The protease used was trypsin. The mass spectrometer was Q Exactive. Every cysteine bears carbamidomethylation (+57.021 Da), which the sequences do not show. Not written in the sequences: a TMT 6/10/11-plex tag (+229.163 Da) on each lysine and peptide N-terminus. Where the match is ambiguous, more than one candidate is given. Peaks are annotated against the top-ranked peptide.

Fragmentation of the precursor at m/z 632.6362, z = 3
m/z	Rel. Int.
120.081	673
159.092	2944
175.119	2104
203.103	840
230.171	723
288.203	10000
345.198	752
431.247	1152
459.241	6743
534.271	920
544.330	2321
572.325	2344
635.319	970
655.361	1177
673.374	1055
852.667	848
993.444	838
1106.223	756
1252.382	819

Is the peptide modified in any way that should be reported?
No modification to report.

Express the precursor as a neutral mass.
1894.887 Da, which is the difference m/z − 1.00728 multiplied by 3.

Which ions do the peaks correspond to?
y1+ +R 175.119
y2+ +I 288.203
y4+ +MD 534.271
y5+ +T 635.319
y8+ +GDW 993.444
b1+ +D 345.198
b2+ +N 459.241
b3+ +L 572.325
b4+ +T 673.374
b4-H2O+ 655.361
a2+ 431.247
a3+ 544.330
internal TT 203.103
immonium W 159.092
cleaved tag 230.171

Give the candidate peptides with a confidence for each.
DNLTTEGDWTMDIR (secure, 99%)

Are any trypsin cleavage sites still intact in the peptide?
Missed cleavages: none.

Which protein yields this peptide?
Profilin (pfn2b, A0A0R4IPL1), residues 76 to 89.

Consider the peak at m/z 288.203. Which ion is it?
Ion: y2+. m/z: 288.203. Corresponds to the last 2 residues (IR), charge 1+.

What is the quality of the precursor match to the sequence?
Compared with the calculated m/z (632.6384), the error amounts to -3.5 ppm.